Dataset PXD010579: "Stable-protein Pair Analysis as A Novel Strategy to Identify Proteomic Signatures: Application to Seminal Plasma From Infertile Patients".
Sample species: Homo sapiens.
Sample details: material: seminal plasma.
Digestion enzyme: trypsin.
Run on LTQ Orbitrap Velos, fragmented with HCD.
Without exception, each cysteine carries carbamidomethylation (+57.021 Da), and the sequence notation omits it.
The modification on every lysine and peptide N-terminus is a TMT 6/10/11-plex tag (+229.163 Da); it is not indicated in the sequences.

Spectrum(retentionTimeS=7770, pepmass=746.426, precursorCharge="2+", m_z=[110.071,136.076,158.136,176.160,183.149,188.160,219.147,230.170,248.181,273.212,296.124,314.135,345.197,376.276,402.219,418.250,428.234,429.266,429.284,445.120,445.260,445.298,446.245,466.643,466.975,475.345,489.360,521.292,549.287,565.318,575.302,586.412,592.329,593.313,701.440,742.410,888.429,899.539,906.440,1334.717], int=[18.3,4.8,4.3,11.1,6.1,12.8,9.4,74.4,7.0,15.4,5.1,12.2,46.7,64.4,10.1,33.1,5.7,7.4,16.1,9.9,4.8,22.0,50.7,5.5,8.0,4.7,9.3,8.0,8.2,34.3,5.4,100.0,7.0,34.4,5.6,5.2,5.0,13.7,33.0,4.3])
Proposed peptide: DTFPTDPIK
Match probability: 99%
Formula: C63[13C]8H112N12[15N]2O20; Matched intensity: 72%; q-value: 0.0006; Source protein: Prostatic acid phosphatase (ACP3, P15309); Location: 51-59; Peptide ends: one end was not made by the enzyme
Peak identities: 230.170 tag ion, 296.124 internal PTD-H2O, 314.135 internal PTD, 345.197 b1, 376.276 y1, 418.250 a2, 428.234 b2-H2O, 446.245 b2, 489.360 y2, 565.318 a3, 575.302 b3-H2O, 586.412 y3, 593.313 b3, 701.440 y4, 888.429 b6-H2O, 899.539 y6, 906.440 b6